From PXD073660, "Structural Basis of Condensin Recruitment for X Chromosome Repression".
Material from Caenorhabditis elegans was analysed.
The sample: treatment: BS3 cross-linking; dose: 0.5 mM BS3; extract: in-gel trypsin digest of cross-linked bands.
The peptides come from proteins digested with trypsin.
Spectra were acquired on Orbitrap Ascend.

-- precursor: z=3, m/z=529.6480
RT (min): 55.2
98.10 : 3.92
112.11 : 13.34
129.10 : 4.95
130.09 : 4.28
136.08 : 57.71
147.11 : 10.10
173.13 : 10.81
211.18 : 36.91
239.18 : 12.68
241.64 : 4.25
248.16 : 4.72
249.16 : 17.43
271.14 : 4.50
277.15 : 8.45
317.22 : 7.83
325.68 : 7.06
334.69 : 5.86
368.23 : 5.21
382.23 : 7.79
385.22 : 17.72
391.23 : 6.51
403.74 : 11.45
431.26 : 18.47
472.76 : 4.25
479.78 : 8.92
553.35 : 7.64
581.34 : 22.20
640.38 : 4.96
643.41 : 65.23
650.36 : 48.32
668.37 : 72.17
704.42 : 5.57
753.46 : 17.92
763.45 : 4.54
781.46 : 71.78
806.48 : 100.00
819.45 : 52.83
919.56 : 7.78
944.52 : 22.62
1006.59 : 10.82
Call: (+26)-VLSIGDGIARVYGLK [doubtful, 35%]; or anything else [leaning, 65%]
Ion assignments:
  98.10 a1
  129.10 y1-H2O
  130.09 y1-NH3
  136.08 immonium Y
  147.11 y1
  211.18 a2
  239.18 b2
  317.22 y3
  368.23 y6++
  403.74 y7++
  650.36 b7-H2O
  668.37 b7
  763.45 b8-H2O
  781.46 b8
  806.48 y7
  919.56 y8